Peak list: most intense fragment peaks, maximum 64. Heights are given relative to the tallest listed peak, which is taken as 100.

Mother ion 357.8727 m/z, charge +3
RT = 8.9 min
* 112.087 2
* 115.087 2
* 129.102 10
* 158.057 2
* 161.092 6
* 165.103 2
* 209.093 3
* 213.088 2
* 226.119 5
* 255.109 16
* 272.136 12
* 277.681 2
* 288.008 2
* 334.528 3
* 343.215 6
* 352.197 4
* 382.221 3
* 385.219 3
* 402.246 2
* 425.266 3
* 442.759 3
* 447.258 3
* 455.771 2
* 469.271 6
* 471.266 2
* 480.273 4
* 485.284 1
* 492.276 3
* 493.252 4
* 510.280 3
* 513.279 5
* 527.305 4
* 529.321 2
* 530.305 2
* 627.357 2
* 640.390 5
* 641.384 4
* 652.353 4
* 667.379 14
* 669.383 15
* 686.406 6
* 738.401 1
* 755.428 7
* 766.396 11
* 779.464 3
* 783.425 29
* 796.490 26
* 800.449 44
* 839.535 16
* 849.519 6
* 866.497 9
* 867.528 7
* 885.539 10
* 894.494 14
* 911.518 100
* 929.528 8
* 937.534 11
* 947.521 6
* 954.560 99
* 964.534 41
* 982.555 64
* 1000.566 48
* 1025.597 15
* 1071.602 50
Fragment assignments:
  161.092 y2 +AA
  272.136 b2 +DR
  385.219 b3 +I
  513.279 b4 +Q
  669.383 b5 +R
  783.425 b6 +N
  911.518 b7 +K
  982.555 b8 +A
  255.109 b2-NH3
  652.353 b5-NH3
  766.396 b6-NH3
  894.494 b7-NH3
  447.258 b7-H2O++
  485.284 a4
  641.384 a5
  755.428 a6
  954.560 a8
  352.197 prec-NH3+++
  1071.602 prec
  527.305 int QRNK
  112.087 Imm-R-NH3
Interpretation: DRIQRNKAA - very strong, 99%
Monoisotopic mass: 1070.5945 Da | Error: +1.7 ppm | Cleavages seen: 7 of 8 | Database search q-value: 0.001 | Organism: Homo sapiens | Residues the ladder does not order: D1-R2

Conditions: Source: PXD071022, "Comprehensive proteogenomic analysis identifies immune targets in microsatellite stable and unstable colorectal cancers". The sample was sourced from Homo sapiens. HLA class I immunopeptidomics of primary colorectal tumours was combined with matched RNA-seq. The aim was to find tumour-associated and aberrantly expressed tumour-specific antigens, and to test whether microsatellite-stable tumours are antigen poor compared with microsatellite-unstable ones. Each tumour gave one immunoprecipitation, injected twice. The sample: material: primary tumor tissue (colon); clinical group: colorectal adenocarcinoma; extract: HLA class I peptides (W6/32 immunoprecipitation). Protease: none. Mass spectrometer: Orbitrap Ascend.